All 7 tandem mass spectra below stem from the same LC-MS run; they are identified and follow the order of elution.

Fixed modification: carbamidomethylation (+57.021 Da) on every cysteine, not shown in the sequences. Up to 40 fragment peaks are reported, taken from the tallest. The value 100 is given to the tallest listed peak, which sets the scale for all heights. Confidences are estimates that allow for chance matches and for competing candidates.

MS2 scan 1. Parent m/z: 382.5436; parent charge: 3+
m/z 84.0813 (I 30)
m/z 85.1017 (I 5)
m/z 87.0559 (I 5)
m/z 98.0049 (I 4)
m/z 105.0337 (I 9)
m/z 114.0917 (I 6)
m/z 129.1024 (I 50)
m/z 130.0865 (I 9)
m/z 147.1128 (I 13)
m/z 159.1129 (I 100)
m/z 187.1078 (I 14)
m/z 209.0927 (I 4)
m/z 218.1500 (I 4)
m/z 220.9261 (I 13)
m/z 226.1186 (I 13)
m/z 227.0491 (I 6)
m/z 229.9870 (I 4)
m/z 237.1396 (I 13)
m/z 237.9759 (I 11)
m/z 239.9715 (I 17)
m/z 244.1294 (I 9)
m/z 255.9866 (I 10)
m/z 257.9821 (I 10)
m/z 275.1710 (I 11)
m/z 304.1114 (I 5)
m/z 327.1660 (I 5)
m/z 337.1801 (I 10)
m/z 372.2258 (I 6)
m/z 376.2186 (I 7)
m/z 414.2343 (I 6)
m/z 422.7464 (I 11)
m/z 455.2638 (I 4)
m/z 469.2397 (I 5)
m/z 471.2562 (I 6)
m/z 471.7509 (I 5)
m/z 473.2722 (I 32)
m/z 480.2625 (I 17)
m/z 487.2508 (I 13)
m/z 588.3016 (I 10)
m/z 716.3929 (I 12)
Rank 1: SVDKKDPTGAK
Confidence in the match: almost certain
Competing matches: none close
Calculated mass: 1144.6088 Da; Cleavages seen: 9 of 10; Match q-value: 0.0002; Observed mass: 1144.609 Da
Ion assignments:
imm(K-NH3) 84.0813
y1-H2O 129.1024
y1-NH3 130.0865
y1 147.1128
a2 159.1129
b2 187.1078
y2 218.1500
y5++ 237.1396
internal-DK 244.1294
y3 275.1710
internal-PTGA 327.1660
b6++ 337.1801
internal-DKK 372.2258
y4 376.2186
y8-NH3++ 414.2343
y8++ 422.7464
y5-H2O 455.2638
y9-H2O++ 471.2562
y9-NH3++ 471.7509
y5 473.2722
y9++ 480.2625
internal-DKKD 487.2508
y6 588.3016
y7 716.3929

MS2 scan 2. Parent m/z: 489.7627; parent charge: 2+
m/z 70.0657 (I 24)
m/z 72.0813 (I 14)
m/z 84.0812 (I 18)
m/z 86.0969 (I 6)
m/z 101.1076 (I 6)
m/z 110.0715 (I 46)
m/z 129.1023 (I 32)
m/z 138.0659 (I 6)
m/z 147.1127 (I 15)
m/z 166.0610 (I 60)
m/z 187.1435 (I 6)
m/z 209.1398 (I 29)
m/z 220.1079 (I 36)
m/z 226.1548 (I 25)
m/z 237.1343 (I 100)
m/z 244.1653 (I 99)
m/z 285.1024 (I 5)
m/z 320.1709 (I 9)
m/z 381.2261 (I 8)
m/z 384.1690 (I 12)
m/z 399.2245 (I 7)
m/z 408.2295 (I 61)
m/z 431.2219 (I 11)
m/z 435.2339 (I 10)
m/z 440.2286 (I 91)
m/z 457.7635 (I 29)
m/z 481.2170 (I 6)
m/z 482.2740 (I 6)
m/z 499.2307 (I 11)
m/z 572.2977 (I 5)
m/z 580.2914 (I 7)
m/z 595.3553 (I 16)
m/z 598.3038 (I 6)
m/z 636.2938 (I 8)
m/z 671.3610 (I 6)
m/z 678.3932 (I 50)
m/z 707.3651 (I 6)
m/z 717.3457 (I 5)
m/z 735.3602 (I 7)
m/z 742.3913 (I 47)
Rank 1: VHM(+15.99)LTHPK
Confidence in the match: almost certain
Competing matches: none close
Calculated mass: 977.5117 Da; Cleavages seen: 7 of 7; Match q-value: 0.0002; Observed mass: 977.511 Da
Ion assignments:
imm(P) 70.0657
imm(V) 72.0813
imm(K-NH3) 84.0812
imm(L/I) 86.0969
imm(K) 101.1076
imm(H) 110.0715
y1-H2O 129.1023
y1 147.1127
a2 209.1398
y2-H2O 226.1548
b2 237.1343
y2 244.1653
internal-HM(+15.99) 285.1024
b3-CH4SO 320.1709
y3 381.2261
b3 384.1690
y7-CH4SO++ 408.2295
y7-H2O++ 431.2219
y7++ 440.2286
precursor-CH4SO++ 457.7635
y4 482.2740
internal-HM(+15.99)LT 499.2307
b5-H2O 580.2914
y5 595.3553
b5 598.3038
b6-CH4SO 671.3610
y6-CH4SO 678.3932
a6 707.3651
b6-H2O 717.3457
b6 735.3602
y6 742.3913

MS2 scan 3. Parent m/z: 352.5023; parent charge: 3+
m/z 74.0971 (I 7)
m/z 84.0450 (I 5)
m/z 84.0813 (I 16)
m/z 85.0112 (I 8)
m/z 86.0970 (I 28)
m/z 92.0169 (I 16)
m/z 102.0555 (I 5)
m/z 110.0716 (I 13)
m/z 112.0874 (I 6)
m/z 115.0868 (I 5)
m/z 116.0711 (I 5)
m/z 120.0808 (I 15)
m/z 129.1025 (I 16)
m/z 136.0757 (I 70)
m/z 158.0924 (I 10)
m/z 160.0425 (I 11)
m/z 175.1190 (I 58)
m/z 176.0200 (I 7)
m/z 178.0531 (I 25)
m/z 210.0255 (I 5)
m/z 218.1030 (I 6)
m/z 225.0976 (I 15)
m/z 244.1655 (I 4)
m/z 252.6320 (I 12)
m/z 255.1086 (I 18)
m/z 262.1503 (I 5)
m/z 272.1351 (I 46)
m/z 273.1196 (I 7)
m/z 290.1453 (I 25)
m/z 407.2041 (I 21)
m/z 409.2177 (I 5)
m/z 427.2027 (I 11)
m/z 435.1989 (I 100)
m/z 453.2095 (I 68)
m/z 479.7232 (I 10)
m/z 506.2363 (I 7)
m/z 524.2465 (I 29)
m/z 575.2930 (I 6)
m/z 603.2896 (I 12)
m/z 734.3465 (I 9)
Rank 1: DRYPAYDR
Confidence in the match: almost certain
Competing matches: none close
Calculated mass: 1054.4832 Da; Cleavages seen: 6 of 7; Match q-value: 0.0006; Observed mass: 1054.485 Da
Ion assignments:
imm(R-NH3) 112.0874
imm(Y) 136.0757
y1-NH3 158.0924
y1 175.1190
b3++ 218.1030
b2-NH3 255.1086
b2 272.1351
y2-NH3 273.1196
y2 290.1453
a3 407.2041
b3 435.1989
y3 453.2095
y4-H2O 506.2363
y4 524.2465
a5 575.2930
b5 603.2896

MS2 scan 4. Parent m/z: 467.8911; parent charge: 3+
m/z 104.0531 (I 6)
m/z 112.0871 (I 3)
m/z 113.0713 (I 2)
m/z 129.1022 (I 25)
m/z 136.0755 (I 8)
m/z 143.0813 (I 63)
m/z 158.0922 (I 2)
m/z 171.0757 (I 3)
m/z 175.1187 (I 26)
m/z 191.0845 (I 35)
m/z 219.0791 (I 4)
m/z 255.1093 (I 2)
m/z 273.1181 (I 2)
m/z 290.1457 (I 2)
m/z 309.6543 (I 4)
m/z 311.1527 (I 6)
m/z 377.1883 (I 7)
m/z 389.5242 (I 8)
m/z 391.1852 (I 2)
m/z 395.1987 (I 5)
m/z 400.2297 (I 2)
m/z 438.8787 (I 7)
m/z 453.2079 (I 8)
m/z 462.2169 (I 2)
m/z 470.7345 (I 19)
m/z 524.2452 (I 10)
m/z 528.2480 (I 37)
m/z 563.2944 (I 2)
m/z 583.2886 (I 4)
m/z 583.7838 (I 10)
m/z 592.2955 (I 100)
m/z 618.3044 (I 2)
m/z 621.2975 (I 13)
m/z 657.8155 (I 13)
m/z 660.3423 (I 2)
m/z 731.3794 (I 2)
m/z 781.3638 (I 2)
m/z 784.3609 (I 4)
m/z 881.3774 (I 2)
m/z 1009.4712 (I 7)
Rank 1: SMKDRYPAYDR
Confidence in the match: almost certain
Competing matches: none close
Calculated mass: 1400.6507 Da; Cleavages seen: 10 of 10; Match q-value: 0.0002; Observed mass: 1400.651 Da
Ion assignments:
imm(M) 104.0531
imm(R-NH3) 112.0871
imm(Y) 136.0755
y1-NH3 158.0922
y1 175.1187
a2 191.0845
b2 219.0791
y2-NH3 273.1181
y2 290.1457
b5++ 309.6543
y5++ 311.1527
b6++ 391.1852
y9+++ 395.1987
internal-KDR 400.2297
y10+++ 438.8787
y3 453.2079
precursor-NH3+++ 462.2169
y7++ 470.7345
y4 524.2452
y8++ 528.2480
internal-KDRY 563.2944
y9-H2O++ 583.2886
y9-NH3++ 583.7838
y9++ 592.2955
b5 618.3044
y5 621.2975
y10++ 657.8155
b6 781.3638
y6 784.3609

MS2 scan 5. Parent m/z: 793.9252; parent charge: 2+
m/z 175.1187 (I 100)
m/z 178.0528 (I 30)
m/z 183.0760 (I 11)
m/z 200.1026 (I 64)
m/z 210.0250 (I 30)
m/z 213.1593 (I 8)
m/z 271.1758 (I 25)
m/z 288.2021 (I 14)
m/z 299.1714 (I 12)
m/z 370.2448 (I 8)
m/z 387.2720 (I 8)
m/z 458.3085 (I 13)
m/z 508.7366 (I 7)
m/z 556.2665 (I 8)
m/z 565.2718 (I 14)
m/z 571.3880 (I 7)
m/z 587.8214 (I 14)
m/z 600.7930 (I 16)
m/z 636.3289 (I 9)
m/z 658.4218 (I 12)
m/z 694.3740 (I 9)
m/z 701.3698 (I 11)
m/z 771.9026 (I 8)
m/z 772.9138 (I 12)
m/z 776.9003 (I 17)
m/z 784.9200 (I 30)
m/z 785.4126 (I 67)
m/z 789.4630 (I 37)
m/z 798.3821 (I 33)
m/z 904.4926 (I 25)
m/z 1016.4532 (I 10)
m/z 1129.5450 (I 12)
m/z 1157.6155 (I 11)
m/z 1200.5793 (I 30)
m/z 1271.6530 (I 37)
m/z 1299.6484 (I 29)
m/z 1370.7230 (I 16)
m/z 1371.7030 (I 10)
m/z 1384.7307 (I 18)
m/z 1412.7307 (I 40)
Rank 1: AQVNNRDMSIAVLR
Confidence in the match: almost certain
Competing matches: none close
Calculated mass: 1585.8359 Da; Cleavages seen: 11 of 13; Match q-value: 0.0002; Observed mass: 1585.836 Da
Ion assignments:
y1 175.1187
b2-NH3 183.0760
b2 200.1026
internal-VL 213.1593
a3 271.1758
y2 288.2021
b3 299.1714
y3-NH3 370.2448
y3 387.2720
y4 458.3085
b9++ 508.7366
b10-H2O++ 556.2665
b10++ 565.2718
y5 571.3880
y10++ 587.8214
b11++ 600.7930
y11-NH3++ 636.3289
y6 658.4218
y12++ 694.3740
precursor-H2O++ 784.9200
precursor-NH3++ 785.4126
y7 789.4630
b7 798.3821
y8 904.4926
b9 1016.4532
b10 1129.5450
y10-NH3 1157.6155
b11 1200.5793
y11-NH3 1271.6530
b12 1299.6484
y12-NH3 1370.7230
a13 1384.7307
b13 1412.7307

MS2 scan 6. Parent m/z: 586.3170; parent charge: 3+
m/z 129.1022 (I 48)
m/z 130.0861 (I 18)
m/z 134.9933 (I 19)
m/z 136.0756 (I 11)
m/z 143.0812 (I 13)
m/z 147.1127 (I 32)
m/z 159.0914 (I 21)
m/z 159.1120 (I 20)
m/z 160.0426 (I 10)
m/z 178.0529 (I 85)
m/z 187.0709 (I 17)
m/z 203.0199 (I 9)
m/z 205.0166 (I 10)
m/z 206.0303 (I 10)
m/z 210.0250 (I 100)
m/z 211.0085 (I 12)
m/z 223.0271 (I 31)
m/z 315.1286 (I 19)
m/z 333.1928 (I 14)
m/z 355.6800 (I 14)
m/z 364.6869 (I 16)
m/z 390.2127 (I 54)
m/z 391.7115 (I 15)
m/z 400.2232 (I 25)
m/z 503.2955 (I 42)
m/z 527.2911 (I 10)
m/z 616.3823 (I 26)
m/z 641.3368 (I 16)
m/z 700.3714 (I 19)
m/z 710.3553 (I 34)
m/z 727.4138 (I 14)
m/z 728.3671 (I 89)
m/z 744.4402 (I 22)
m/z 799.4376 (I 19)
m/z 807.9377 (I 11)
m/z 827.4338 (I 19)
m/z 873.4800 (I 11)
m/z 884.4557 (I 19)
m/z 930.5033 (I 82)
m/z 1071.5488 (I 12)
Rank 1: AAERVNSVGEQILGWK
Confidence in the match: almost certain
Competing matches: none close
Calculated mass: 1755.9268 Da; Cleavages seen: 12 of 15; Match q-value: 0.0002; Observed mass: 1755.929 Da
Ion assignments:
y1-H2O 129.1022
y1-NH3 130.0861
b2 143.0812
y1 147.1127
imm(W) 159.0914
internal-GE 187.0709
internal-GEQ 315.1286
y2 333.1928
b7-H2O++ 355.6800
b7++ 364.6869
y3 390.2127
y4 503.2955
b5 527.2911
y5 616.3823
b6 641.3368
a7 700.3714
b7-H2O 710.3553
y6-NH3 727.4138
b7 728.3671
y6 744.4402
a8 799.4376
y14++ 807.9377
b8 827.4338
y7 873.4800
b9 884.4557
y8 930.5033

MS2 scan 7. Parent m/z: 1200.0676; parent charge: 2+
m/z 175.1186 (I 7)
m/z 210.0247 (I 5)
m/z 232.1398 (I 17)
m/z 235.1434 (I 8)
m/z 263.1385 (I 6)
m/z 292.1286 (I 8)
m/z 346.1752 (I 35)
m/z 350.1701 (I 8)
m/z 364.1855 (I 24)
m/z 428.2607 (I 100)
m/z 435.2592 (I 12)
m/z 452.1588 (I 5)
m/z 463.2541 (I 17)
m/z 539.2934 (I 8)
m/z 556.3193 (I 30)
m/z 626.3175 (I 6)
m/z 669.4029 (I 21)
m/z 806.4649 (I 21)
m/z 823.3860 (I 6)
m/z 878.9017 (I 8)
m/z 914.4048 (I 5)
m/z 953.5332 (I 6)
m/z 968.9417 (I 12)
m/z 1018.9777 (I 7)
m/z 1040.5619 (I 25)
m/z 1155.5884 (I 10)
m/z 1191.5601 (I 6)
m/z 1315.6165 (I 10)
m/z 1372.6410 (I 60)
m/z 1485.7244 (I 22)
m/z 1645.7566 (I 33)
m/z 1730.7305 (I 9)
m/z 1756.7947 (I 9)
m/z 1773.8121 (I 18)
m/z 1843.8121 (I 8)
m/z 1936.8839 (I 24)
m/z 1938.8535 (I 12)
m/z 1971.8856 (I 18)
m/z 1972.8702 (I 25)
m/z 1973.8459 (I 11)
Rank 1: LSYVYQCIGCDSFHLQPVGR
Confidence in the match: almost certain
Competing matches: none close
Calculated mass: 2398.1198 Da; Cleavages seen: 16 of 19; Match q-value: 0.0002; Observed mass: 2398.121 Da
Ion assignments:
y1 175.1186
y2 232.1398
internal-YV-CO 235.1434
internal-YV 263.1385
internal-YQ 292.1286
b3-H2O 346.1752
internal-SYV 350.1701
b3 364.1855
y4 428.2607
a4 435.2592
internal-YQC 452.1588
b4 463.2541
y5-NH3 539.2934
y5 556.3193
b5 626.3175
y6 669.4029
y7 806.4649
y14++ 823.3860
y15-NH3++ 878.9017
b7 914.4048
y8 953.5332
y16++ 968.9417
y9 1040.5619
y10 1155.5884
precursor-NH3++ 1191.5601
y11 1315.6165
y12 1372.6410
y13 1485.7244
y14 1645.7566
b14 1730.7305
y15-NH3 1756.7947
y15 1773.8121
b15 1843.8121
y16 1936.8839
b16 1971.8856

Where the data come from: The proteins had been digested by trypsin. The spectra were recorded on Q Exactive.